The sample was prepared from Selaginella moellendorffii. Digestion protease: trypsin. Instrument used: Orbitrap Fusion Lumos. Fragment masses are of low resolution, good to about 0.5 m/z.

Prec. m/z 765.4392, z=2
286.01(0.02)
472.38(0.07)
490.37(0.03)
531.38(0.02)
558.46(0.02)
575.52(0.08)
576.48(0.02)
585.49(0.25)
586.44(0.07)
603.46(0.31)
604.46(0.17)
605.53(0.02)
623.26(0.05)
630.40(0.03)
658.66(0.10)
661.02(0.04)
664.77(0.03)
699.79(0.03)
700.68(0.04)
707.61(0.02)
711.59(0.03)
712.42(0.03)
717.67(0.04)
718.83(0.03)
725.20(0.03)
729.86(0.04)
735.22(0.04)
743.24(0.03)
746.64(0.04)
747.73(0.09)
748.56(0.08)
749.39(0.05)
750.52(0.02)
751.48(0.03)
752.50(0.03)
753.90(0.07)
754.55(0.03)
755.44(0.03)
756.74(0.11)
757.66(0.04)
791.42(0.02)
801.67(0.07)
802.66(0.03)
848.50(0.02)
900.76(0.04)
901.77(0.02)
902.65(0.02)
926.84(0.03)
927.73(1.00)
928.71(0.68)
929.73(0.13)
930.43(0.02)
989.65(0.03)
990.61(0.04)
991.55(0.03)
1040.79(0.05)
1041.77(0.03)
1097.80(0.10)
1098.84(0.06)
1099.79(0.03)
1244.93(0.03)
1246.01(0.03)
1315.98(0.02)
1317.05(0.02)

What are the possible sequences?
1. TLAFGIPILDNISR, probability 0.99

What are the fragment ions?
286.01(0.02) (?)
472.38(0.07) (?)
490.37(0.03) (b5)
531.38(0.02) (?)
558.46(0.02) (?)
575.52(0.08) (a6)
576.48(0.02) (?)
585.49(0.25) (b6-H2O)
586.44(0.07) (?)
603.46(0.31) (b6)
604.46(0.17) (y5)
605.53(0.02) (y5 iso1)
623.26(0.05) (?)
630.40(0.03) (?)
658.66(0.10) (y12^2)
661.02(0.04) (?)
664.77(0.03) (?)
699.79(0.03) (?)
700.68(0.04) (?)
707.61(0.02) (?)
711.59(0.03) (?)
712.42(0.03) (?)
717.67(0.04) (y6)
718.83(0.03) (?)
725.20(0.03) (?)
729.86(0.04) (?)
735.22(0.04) (?)
743.24(0.03) (?)
746.64(0.04) (?)
747.73(0.09) (?)
748.56(0.08) (?)
749.39(0.05) (?)
750.52(0.02) (?)
751.48(0.03) (?)
752.50(0.03) (?)
753.90(0.07) (?)
754.55(0.03) (?)
755.44(0.03) (?)
756.74(0.11) (precursor-H2O^2)
757.66(0.04) (?)
791.42(0.02) (?)
801.67(0.07) (?)
802.66(0.03) (?)
848.50(0.02) (?)
900.76(0.04) (?)
901.77(0.02) (?)
902.65(0.02) (?)
926.84(0.03) (b9)
927.73(1.00) (y8)
928.71(0.68) (y8 iso1)
929.73(0.13) (?)
930.43(0.02) (?)
989.65(0.03) (?)
990.61(0.04) (?)
991.55(0.03) (?)
1040.79(0.05) (y9)
1041.77(0.03) (b10)
1097.80(0.10) (y10)
1098.84(0.06) (y10 iso1)
1099.79(0.03) (?)
1244.93(0.03) (y11)
1246.01(0.03) (y11 iso1)
1315.98(0.02) (y12)
1317.05(0.02) (?)

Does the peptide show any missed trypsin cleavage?
Count: 0.

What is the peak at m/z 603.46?
It is b6 at m/z 603.46: the first 6 residues (TLAFGI), charge 1+.